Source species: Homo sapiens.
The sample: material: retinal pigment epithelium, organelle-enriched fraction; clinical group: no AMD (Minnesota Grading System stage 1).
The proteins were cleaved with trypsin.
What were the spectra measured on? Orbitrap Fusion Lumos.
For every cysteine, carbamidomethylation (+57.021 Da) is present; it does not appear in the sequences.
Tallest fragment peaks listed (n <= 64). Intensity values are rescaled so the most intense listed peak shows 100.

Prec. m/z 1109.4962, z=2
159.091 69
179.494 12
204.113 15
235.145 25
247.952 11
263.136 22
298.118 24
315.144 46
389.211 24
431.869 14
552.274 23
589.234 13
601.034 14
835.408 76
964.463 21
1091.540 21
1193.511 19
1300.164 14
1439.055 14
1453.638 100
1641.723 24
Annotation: y3 389.211, y4 552.274, y6 835.408, y7 964.463, y9 1193.511, y11 1453.638, y13 1641.723, b2 263.136, a2 235.145, int WQ 315.144, imm(W) 159.091
Suggested sequence: YVWQSTPYNDEPWYNQK
ID confidence: secure, 99%
Chemical formula: C104H136N24O31; Theoretical neutral mass: 2216.9803 Da; Matched intensity: 75%; Protein: Phospholipid-transporting ATPase IG (ATP11C, Q8NB49); Organism: Homo sapiens; Measured neutral mass: 2216.978 Da